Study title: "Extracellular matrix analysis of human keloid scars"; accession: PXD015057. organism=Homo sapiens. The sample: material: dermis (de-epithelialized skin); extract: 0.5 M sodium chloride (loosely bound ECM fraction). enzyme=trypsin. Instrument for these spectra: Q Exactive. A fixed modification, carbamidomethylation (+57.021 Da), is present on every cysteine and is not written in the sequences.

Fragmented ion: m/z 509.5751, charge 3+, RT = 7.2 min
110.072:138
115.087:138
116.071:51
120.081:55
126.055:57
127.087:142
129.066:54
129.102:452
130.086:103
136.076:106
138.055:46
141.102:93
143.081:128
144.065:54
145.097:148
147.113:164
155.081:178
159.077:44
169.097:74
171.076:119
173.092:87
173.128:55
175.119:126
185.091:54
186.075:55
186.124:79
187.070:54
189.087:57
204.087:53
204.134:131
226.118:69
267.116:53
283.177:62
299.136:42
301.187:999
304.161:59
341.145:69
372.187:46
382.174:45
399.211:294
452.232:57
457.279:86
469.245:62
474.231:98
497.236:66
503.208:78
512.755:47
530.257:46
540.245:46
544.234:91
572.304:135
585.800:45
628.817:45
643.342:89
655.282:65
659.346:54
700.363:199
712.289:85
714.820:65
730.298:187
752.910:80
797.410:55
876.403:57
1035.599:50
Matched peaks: nothing assigned
Interpretation: unidentified
Measured neutral mass: 1525.703 Da